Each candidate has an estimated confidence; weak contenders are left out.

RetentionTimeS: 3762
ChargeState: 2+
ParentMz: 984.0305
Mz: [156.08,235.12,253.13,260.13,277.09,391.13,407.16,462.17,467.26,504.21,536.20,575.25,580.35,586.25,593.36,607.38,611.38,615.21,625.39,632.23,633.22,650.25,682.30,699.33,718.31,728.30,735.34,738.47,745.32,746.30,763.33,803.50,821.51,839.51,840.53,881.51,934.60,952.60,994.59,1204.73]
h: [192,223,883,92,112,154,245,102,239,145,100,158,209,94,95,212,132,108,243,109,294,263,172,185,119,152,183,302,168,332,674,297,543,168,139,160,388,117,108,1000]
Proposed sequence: TSAM[+15.9949]ENIPIITTVITLPH [confident, 99%]
Modified residues: oxidation on M4
Theoretical neutral mass: 1966.0445 Da
Precursor mass error: +1.0 ppm
Matched intensity: 68%
Backbone bonds with an ion: 11 of 17
Source protein: Trafficking protein particle complex subunit 11 (TRAPPC11, Q7Z392)
Protein positions: 989-1006
Measured neutral mass: 1966.046 Da
Order taken from the database: T1-A3, P8-I9, T11-V13, T15-L16
Annotated peaks: 1204.73 is y_11+, 253.13 is y_2+, 763.33 is b_7+, 746.30 is b_7-NH3+, 633.22 is b_6-NH3+, 650.25 is b_6+, 407.16 is b_4+, 625.39 is int(PIITTV), 467.26 is y_4+, 235.12 is y_2-H2O+, 580.35 is y_5+, 156.08 is y_1+, 699.33 is b_7-CH4SO+, 735.34 is a_7+, 745.32 is b_7-H2O+, 881.51 is y_8+, 391.13 is int(M[+15.9949]EN), 504.21 is int(M[+15.9949]ENI), 277.09 is int(M[+15.9949]E), 632.23 is b_6-H2O+, 994.59 is y_9+, 462.17 is int(AM[+15.9949]EN), 536.20 is b_5+, 586.25 is b_6-CH4SO+, 260.13 is b_3+

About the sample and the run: Sampled organism(s): Homo sapiens. The fragments were produced by HCD.